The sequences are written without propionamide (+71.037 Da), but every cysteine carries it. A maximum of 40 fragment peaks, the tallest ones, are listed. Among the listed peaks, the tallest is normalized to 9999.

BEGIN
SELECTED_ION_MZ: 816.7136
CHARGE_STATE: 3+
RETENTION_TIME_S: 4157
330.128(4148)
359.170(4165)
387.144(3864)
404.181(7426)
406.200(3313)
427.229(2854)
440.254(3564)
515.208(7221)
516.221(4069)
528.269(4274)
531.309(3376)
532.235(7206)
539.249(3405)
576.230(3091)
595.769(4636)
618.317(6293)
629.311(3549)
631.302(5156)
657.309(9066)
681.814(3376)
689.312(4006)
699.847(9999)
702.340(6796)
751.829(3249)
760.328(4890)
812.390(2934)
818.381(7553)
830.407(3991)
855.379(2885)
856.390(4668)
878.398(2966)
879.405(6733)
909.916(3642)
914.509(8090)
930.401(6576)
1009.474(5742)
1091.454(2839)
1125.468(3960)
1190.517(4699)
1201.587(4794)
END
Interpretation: VAEDLESEGLM(+15.99)AEEVQAVQQQE [90%]
Modifications: oxidation on M11; Theoretical neutral mass: 2447.1010 Da; Backbone bonds with an ion: 9 of 21; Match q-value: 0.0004; From protein: Spectrin alpha chain, non-erythrocytic 1 (SPTAN1, Q13813); Species: Homo sapiens; Neutral mass: 2447.119 Da; Residues the ladder does not order: V1-L5, S7-G9, L10-M11, A12-V15, Q20-E22
What each peak is:
330.128: int(AEE)
387.144: y3-NH3
404.181: y3
427.229: int(QAVQ)
515.208: y4-NH3
528.269: b5
532.235: y4
629.311: a6
631.302: y5
657.309: b6
702.340: y6
812.390: y7-H2O
830.407: y7
855.379: b8-H2O
930.401: b9
1190.517: b11

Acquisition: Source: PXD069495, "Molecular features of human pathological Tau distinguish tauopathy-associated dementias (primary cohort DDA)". Species of origin: Homo sapiens. Sample details: material: cerebral cortex; clinical group: Alzheimer disease; extract: sarkosyl-insoluble fraction. Protease used: trypsin. Source instrument: timsTOF Pro.